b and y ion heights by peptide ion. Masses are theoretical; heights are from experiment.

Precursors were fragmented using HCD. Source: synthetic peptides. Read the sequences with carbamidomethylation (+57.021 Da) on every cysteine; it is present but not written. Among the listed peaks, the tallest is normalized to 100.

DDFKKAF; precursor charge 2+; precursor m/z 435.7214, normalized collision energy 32
166.086	100	y1
231.061	22	b2
237.123	14	y2
320.694	63	y5^2
365.218	41	y3
378.208	28	y6^2
493.313	58	y4
634.320	8	b5
640.382	23	y5
705.357	16	b6

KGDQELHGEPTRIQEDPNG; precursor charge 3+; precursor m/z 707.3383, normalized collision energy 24
287.135	43	y3
404.701	10	b7^2
497.733	33	b9^2
795.405	10	b14^2
859.926	14	b15^2
917.440	100	b16^2
996.456	5	y18^2
1126.549	10	y10

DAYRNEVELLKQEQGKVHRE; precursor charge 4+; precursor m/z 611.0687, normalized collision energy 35
148.060	19	y1
187.071	26	b2
221.114	7	y3^2
270.648	11	y4^2
304.162	20	y2
310.643	4	b5^2
334.696	6	y5^2
363.206	11	y6^2
375.164	39	b6^2
413.558	15	y10^3
424.698	7	b7^2
427.236	7	y7^2
441.220	67	y3
451.253	15	y11^3
488.948	17	y12^3
489.220	11	b8^2
491.757	7	y8^2
506.236	7	b4
531.962	7	y13^3
540.289	72	y4
545.762	2	b9^2
555.786	35	y9^2
564.985	4	y14^3
619.834	100	y10^2
668.384	19	y5
676.376	61	y11^2
698.047	6	y17^3
713.371	2	b18^3
725.405	30	y6
730.381	6	b12^2
732.918	39	y12^2
749.321	80	b6
752.401	17	y18^3
776.080	2	y19^3
794.902	6	b13^2
797.439	33	y13^2
846.973	4	y14^2
848.390	24	b7
853.464	13	y7
858.931	2	b14^2
887.442	2	b15^2
951.489	2	b16^2
977.432	39	b8
982.506	17	y8
1090.516	15	b9
1110.565	13	y9
1203.600	6	b10

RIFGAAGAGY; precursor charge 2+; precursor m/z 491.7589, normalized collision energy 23
182.081	60	y1
239.103	84	y2
270.192	3	b2
308.682	2	b6^2
310.140	8	y3
337.193	10	b7^2
367.161	9	y4
372.711	18	b8^2
401.222	12	b9^2
417.261	4	b3
438.198	7	y5
474.282	2	b4
545.319	15	b5
566.257	2	y7
616.357	23	b6
673.378	36	b7
713.325	2	y8
744.415	100	b8
801.437	77	b9

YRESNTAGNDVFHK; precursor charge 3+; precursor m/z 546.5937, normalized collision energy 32
147.113	8	y1
265.658	2	y4^2
284.172	33	y2
320.172	5	b2
323.171	3	y5^2
325.648	6	b5^2
376.172	32	b6^2
408.704	18	y7^2
411.691	3	b7^2
431.240	25	y3
440.201	1	b8^2
444.222	9	y8^2
449.214	4	b3
494.746	3	y9^2
530.309	18	y4
536.246	10	b4
554.736	4	b10^2
604.271	1	b11^2
645.336	23	y5
650.289	59	b5
746.334	2	b13^2
751.337	62	b6
759.378	19	y6
816.400	100	y7
822.374	15	b7
879.396	12	b8
887.437	24	y8
988.485	3	y9
1108.465	5	b10
1207.534	1	b11
1354.602	2	b12

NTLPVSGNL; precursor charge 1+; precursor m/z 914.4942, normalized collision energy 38
216.098	100	b2
246.145	24	y2
303.166	6	y3
329.182	34	b3
390.198	22	y4
426.235	18	b4
586.320	56	y6

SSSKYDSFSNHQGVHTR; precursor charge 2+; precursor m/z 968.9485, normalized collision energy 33
175.119	38	y1
276.167	30	y2
390.198	20	b4
413.226	66	y3
512.294	12	y4
553.262	39	b5
569.315	65	y5
635.308	17	y11^2
668.289	64	b6
697.374	54	y6
755.321	8	b7
774.353	29	y13^2
834.433	40	y7
838.400	26	y14^2
881.916	47	y15^2
902.389	10	b8
925.432	15	y16^2
948.476	36	y8
1035.508	78	y9
1103.464	9	b10
1182.576	42	y10
1240.523	31	b11
1269.608	100	y11
1368.582	22	b12
1384.635	81	y12
1524.671	16	b14
1547.699	75	y13
1675.794	10	y14